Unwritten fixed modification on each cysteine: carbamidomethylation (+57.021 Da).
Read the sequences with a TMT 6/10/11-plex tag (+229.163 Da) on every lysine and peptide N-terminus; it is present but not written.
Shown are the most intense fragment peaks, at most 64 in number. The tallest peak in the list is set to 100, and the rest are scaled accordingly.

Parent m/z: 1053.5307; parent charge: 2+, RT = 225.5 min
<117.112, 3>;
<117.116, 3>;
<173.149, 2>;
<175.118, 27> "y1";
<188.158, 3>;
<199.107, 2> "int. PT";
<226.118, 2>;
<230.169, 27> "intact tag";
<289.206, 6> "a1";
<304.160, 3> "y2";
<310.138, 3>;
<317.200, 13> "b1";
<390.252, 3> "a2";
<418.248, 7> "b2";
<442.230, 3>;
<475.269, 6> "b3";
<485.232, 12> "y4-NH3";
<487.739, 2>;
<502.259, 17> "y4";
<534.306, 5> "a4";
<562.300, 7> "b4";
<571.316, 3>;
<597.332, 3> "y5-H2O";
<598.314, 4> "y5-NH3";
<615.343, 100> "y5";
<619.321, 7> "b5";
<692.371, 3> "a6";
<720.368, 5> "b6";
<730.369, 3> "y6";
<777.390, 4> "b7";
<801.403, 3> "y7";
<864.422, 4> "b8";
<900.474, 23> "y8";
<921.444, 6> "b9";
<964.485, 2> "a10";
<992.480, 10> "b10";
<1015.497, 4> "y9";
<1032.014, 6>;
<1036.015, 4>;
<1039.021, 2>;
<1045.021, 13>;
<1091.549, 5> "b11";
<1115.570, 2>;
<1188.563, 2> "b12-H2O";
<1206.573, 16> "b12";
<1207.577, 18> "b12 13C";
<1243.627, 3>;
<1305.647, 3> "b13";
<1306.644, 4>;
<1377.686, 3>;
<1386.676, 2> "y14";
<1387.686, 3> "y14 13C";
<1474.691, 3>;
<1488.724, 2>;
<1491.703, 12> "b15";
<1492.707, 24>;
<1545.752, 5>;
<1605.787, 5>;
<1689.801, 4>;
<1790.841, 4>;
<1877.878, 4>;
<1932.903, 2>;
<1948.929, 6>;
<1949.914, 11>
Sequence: STGSGTGSGAVDVADLPTER, firm
Precursor error: +1.4 ppm
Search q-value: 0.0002
Source protein: Protein kinase domain-containing protein (CHLRE_14g626466v5, A0A2K3CYC2)
Location: 730-749
Observed mass: 2105.047 Da
Order not shown by the fragments: P17-T18

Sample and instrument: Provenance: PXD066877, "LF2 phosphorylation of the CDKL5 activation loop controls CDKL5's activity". Sample origin: Chlamydomonas reinhardtii. Conditions of this sample: method: TMT 6-plex, Q Exactive Plus. Digestion protease: trypsin. Which fragmentation method? HCD.